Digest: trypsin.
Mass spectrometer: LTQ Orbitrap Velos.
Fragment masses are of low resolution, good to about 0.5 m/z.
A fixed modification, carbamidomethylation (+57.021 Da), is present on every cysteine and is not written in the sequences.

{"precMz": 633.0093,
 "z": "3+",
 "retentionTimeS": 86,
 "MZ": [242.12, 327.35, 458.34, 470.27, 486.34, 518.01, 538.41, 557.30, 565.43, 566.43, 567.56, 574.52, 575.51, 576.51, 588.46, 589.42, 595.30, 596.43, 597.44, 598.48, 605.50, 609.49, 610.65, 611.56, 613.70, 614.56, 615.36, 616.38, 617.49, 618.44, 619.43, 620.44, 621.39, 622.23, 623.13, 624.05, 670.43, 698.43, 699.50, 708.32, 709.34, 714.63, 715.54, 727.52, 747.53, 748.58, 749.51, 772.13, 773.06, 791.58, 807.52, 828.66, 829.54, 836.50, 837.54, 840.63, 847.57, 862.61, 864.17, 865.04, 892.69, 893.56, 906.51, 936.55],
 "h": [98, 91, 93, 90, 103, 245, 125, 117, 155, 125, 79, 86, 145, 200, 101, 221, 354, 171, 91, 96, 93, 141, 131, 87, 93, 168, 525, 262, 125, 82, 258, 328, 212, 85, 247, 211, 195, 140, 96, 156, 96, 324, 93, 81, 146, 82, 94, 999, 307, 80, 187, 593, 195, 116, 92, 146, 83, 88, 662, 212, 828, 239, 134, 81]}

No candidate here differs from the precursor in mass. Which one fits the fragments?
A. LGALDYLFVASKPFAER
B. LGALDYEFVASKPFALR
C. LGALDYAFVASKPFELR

Choice A (LGALDYLFVASKPFAER). Looking at matched b and y ions, we get 11 for A, 7 for B and 9 for C.

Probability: 99%
Annotation:
242.12: b_3
470.27: b_5
595.30: y_16 3+
615.36: b_6-H2O
616.38: b_6-H2O 13C
619.43: y_5
714.63: y_12 2+
747.53: y_6
748.58: y_6 13C
772.13: y_13 2+
828.66: y_14 2+
864.17: y_15 2+
892.69: y_16 2+